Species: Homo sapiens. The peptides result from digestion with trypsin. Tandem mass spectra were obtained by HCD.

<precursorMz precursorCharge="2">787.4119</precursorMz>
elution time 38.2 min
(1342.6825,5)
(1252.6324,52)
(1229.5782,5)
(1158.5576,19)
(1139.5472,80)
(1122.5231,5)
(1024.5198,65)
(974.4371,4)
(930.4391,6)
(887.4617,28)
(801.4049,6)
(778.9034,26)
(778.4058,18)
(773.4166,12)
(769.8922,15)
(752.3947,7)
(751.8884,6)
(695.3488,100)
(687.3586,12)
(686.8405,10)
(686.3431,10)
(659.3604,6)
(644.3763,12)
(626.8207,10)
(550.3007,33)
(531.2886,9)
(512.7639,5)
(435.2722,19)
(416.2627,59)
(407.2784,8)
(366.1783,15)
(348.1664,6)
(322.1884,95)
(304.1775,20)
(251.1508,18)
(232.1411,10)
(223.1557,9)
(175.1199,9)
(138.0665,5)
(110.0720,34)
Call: ALHLDHNELDALGR (prob. 0.99)
PTMs: none
Calculated monoisotopic mass: 1572.8009 Da
Precursor error: +5.3 ppm
Explained intensity: 96%
From protein: Amphoterin-induced protein 3 (AMIGO3, Q86WK7)
Location: 89-102
Marked peaks: 175.1199: y1; 232.1411: y2; 416.2627: y4; 531.2886: y5; 644.3763: y6; 773.4166: y7; 887.4617: y8; 1024.5198: y9; 512.7639: y9^2+; 1139.5472: y10; 1252.6324: y11; 626.8207: y11^2+; 695.3488: y12^2+; 751.8884: y13^2+; 322.1884: b3; 435.2722: b4; 550.3007: b5; 687.3586: b6; 801.4049: b7; 930.4391: b8; 1158.5576: b10; 1342.6825: b12; 1122.5231: y10-NH3; 686.3431: y12-H2O^2+; 686.8405: y12-NH3^2+; 304.1775: b3-H2O; 407.2784: a4; 659.3604: a6; 778.4058: precursor-H2O^2+; 778.9034: precursor-NH3^2+; 223.1557: internal-LH-CO; 251.1508: internal-LH; 366.1783: internal-HLD; 110.0720: imm(H); 752.3947: y13^2+ isotope